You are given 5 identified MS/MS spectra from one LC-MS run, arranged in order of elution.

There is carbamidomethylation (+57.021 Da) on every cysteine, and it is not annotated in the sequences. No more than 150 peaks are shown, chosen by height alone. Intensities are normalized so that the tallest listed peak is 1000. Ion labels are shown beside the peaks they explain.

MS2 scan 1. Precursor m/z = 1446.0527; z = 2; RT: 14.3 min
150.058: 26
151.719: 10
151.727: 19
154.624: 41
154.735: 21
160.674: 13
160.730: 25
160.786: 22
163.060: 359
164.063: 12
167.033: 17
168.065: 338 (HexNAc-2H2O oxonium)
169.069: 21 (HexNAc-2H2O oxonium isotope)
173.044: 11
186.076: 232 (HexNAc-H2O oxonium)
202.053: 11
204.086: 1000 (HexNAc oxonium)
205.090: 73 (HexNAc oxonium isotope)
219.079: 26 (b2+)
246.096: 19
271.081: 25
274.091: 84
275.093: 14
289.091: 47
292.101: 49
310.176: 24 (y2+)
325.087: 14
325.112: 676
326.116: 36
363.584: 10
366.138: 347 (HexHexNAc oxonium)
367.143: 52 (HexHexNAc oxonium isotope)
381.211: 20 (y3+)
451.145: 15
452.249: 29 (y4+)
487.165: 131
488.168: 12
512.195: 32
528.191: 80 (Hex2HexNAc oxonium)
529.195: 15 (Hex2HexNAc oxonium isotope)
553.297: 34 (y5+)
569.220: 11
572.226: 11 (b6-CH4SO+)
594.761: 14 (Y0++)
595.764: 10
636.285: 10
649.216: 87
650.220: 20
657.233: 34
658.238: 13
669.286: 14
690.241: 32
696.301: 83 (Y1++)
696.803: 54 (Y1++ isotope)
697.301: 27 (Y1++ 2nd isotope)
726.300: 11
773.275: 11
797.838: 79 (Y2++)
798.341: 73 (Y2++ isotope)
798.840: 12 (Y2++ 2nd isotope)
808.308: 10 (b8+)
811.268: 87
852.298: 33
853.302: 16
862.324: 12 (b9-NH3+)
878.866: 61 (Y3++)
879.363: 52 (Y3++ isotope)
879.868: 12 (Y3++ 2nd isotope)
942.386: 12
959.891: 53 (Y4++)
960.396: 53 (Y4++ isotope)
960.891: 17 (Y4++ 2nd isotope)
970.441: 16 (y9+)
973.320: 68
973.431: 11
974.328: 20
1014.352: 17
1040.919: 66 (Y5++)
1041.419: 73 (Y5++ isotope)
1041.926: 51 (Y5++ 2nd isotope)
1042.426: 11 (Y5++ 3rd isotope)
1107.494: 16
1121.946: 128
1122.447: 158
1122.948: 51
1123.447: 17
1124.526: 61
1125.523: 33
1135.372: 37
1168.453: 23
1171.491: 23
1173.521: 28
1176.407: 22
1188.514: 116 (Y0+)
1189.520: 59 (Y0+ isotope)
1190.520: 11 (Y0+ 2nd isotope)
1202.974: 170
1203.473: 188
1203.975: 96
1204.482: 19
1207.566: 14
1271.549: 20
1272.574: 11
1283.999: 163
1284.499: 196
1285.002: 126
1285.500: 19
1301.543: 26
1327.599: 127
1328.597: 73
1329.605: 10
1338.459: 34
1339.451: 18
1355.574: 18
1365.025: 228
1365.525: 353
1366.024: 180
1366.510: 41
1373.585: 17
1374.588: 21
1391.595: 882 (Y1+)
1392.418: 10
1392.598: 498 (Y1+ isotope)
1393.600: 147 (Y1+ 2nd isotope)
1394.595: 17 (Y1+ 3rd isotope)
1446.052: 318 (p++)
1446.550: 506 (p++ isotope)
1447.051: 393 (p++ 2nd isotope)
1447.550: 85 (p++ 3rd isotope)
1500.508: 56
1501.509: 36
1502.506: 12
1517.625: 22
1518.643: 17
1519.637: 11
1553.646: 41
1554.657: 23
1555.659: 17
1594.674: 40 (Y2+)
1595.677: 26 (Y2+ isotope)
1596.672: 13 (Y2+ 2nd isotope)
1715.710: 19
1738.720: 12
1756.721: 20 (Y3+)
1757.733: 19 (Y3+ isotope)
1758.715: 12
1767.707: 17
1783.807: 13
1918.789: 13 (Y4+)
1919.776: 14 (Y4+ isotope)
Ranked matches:
1. AM[Oxidation]SSNETAAYK with an N-glycan of about 1703 Da, composition not settled: 0.90

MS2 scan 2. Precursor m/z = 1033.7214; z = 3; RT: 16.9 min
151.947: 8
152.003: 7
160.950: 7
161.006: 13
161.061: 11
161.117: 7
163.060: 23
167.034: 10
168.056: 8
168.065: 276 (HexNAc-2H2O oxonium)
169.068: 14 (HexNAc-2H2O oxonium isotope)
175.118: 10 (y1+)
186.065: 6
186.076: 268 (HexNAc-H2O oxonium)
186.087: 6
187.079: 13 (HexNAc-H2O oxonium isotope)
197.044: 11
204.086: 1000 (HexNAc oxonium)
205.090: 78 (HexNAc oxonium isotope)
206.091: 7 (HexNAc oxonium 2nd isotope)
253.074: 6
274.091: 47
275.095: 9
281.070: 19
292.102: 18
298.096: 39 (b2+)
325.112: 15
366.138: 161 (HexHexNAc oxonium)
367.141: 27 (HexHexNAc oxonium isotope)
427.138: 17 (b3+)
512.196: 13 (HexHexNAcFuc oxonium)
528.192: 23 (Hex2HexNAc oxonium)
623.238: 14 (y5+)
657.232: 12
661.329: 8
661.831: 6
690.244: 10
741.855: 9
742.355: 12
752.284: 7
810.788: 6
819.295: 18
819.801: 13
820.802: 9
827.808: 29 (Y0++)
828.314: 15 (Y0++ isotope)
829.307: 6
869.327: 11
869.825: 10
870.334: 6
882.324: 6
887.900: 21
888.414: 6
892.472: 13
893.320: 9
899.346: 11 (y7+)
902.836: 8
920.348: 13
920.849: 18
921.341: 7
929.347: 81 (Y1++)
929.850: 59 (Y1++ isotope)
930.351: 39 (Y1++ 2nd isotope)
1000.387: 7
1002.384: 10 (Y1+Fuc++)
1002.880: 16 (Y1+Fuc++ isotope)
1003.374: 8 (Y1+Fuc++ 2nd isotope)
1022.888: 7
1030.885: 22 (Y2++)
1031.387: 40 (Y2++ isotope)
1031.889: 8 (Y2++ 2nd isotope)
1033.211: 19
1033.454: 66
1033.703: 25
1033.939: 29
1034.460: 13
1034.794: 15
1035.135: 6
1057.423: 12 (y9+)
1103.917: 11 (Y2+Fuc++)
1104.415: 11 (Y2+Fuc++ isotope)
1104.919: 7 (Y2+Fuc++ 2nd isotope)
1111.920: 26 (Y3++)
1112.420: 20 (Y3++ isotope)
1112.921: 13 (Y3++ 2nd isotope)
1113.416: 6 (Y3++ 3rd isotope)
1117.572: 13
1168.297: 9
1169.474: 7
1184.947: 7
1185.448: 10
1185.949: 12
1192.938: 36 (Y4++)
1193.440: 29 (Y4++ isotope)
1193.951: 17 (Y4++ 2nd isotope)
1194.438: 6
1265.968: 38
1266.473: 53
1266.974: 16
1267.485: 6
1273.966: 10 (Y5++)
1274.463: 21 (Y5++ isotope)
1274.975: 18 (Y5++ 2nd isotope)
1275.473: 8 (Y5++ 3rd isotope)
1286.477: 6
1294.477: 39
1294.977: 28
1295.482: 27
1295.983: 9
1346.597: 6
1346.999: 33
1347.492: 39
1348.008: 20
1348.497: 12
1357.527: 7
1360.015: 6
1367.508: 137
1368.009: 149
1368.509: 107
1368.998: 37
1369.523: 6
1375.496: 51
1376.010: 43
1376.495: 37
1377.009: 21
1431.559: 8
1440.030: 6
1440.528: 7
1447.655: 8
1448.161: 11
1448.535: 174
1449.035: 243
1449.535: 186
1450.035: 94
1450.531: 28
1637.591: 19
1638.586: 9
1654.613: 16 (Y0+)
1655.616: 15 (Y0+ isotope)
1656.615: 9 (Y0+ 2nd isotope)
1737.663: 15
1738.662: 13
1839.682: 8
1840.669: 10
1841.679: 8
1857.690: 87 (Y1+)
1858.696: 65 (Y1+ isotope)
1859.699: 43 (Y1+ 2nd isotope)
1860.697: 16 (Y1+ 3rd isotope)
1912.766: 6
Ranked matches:
1. CHEGNGTFECGACR plus an N-glycan near 1445 Da; its composition is open: 0.90

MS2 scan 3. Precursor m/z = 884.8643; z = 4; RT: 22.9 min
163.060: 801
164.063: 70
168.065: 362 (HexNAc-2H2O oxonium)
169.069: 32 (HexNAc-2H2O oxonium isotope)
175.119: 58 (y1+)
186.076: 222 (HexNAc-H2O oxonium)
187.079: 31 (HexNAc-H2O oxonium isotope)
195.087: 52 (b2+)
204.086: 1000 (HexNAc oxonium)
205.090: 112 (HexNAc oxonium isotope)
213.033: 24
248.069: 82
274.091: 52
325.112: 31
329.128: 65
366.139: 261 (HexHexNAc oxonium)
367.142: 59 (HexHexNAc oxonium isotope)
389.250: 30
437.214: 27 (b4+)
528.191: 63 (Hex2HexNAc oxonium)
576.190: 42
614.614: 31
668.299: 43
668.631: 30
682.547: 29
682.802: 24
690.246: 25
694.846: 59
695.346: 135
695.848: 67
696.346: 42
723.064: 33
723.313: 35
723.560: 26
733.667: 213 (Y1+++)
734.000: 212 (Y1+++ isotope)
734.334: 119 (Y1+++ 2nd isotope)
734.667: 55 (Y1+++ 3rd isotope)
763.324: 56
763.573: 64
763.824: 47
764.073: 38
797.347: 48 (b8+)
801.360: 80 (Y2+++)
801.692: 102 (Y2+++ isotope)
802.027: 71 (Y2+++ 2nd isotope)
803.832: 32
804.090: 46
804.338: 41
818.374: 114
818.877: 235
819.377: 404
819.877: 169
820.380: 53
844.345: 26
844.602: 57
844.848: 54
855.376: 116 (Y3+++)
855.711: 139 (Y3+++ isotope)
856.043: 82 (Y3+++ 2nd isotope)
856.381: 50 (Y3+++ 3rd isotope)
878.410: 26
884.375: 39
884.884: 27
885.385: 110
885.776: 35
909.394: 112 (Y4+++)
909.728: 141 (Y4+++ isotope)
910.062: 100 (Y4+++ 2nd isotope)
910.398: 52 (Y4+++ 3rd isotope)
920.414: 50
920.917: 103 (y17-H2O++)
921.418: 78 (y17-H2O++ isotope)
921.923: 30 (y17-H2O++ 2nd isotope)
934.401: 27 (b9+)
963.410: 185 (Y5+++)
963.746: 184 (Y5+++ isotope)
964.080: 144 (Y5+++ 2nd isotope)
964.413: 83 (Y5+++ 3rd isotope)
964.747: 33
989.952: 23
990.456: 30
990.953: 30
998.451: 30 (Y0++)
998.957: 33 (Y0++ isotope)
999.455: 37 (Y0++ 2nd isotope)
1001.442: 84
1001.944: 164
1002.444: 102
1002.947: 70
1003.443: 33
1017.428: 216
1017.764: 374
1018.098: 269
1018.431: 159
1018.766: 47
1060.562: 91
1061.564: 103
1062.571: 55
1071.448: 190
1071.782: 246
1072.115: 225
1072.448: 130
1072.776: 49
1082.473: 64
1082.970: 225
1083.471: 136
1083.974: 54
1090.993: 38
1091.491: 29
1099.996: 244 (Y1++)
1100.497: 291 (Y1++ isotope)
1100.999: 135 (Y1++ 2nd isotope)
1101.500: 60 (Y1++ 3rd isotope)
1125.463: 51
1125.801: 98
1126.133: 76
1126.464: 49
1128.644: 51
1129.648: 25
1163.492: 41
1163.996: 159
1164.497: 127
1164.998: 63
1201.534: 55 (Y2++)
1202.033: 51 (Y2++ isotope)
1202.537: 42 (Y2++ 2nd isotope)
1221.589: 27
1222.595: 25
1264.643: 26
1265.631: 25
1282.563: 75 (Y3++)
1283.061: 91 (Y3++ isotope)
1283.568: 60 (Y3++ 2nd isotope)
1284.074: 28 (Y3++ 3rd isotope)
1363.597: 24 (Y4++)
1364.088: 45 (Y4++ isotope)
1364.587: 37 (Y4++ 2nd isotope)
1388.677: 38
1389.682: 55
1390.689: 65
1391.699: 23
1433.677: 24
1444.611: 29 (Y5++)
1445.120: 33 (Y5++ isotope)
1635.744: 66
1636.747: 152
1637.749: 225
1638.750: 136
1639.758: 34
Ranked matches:
1. HGLESASDHHGNFSITMR plus an N-glycan near 1541 Da; its composition is open: 0.90

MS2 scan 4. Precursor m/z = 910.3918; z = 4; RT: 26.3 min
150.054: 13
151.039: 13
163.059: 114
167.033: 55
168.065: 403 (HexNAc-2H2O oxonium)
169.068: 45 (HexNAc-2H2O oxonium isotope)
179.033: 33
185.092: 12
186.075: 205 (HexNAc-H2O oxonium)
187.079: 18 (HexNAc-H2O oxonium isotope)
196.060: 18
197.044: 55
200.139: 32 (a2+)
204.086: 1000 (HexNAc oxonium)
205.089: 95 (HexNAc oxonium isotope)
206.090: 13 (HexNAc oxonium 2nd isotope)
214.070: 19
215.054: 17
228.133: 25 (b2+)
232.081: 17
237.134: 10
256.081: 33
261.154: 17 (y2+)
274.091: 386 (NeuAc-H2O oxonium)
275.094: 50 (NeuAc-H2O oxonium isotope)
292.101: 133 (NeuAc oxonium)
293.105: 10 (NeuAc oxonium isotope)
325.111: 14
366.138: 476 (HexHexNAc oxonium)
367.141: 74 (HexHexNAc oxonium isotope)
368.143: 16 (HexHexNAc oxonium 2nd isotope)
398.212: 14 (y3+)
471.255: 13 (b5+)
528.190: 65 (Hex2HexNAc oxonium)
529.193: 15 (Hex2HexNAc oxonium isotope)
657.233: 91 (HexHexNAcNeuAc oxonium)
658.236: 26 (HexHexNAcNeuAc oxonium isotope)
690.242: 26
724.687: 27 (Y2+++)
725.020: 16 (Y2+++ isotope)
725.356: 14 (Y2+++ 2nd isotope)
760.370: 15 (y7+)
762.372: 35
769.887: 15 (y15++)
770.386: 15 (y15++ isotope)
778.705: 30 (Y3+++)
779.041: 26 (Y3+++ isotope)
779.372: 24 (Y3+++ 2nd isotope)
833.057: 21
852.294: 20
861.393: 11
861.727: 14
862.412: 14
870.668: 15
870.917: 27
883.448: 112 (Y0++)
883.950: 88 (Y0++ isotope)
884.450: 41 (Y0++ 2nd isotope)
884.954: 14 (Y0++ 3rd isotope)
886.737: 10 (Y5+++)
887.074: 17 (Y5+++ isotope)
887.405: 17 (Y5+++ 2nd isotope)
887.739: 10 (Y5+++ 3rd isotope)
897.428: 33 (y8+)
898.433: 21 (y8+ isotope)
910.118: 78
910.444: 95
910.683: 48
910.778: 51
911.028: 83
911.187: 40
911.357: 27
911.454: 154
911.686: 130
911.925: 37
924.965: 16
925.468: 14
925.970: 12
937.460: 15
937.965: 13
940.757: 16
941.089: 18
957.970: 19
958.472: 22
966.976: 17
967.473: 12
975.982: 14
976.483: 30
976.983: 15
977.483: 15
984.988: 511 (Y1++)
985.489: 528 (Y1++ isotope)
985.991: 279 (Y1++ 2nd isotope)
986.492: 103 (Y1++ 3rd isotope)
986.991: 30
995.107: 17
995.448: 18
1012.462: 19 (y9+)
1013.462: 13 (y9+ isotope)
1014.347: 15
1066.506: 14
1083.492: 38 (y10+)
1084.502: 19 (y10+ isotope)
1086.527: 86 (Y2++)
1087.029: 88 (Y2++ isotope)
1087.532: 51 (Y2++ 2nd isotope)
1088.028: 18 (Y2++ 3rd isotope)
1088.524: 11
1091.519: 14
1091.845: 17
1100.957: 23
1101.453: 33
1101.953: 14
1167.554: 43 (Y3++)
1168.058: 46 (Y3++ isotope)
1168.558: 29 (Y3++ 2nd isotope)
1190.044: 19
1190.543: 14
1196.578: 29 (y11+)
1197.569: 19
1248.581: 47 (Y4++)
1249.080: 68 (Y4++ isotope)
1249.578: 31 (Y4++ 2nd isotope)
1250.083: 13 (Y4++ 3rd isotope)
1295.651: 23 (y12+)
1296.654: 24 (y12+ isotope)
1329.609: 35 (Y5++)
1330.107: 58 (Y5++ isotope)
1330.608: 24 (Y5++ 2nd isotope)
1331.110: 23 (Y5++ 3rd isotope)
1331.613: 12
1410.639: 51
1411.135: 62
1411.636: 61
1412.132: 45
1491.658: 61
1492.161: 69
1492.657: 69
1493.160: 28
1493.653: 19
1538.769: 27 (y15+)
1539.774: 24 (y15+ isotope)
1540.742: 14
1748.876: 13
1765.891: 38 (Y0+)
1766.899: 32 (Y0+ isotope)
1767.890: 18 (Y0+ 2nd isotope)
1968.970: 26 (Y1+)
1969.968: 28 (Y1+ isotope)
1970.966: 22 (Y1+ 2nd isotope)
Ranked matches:
1. N[Glycan:HexNAc3Hex6NeuAc1]ISGVVLADHSGAFHNK: 0.90

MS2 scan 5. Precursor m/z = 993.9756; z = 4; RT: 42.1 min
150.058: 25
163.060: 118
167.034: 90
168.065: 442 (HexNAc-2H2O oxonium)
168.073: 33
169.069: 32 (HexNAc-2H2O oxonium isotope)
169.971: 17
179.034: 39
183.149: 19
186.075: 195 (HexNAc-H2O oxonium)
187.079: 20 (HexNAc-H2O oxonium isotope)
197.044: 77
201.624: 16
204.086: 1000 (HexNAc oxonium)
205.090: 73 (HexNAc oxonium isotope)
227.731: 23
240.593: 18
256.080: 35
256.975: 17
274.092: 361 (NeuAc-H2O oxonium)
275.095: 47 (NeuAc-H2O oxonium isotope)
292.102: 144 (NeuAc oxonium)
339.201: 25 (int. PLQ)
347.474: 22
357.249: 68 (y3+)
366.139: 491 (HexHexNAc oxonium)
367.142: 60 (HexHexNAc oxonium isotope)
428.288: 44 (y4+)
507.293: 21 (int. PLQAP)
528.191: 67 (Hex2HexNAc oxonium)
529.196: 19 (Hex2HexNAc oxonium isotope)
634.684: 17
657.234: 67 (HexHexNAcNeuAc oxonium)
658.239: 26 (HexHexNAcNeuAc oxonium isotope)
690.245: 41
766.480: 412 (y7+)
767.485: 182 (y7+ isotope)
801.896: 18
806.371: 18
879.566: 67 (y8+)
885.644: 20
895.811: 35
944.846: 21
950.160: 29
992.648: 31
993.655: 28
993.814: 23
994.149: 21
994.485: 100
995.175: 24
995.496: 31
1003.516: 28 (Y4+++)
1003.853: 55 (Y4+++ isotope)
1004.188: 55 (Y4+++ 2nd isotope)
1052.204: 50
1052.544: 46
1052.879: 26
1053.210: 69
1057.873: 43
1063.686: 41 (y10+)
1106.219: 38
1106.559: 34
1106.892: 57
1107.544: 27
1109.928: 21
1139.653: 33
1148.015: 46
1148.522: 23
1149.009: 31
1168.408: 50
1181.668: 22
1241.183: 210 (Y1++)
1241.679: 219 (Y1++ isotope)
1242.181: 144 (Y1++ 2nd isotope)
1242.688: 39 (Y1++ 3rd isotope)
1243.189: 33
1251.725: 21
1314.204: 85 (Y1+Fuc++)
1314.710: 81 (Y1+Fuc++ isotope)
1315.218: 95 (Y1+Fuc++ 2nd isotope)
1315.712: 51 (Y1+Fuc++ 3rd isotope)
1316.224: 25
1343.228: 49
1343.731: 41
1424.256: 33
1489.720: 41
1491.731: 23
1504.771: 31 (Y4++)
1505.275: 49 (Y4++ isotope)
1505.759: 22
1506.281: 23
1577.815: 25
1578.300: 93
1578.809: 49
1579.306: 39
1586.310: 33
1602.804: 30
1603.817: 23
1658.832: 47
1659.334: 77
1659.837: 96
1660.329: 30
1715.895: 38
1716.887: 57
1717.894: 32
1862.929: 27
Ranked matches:
1. IYSN[Glycan:HexNAc3Hex4Fuc1NeuAc1]HSALESLALIPLQAPLK: 0.90

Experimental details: Peptides were generated by digestion with trypsin. Fragmentation was carried out by HCD.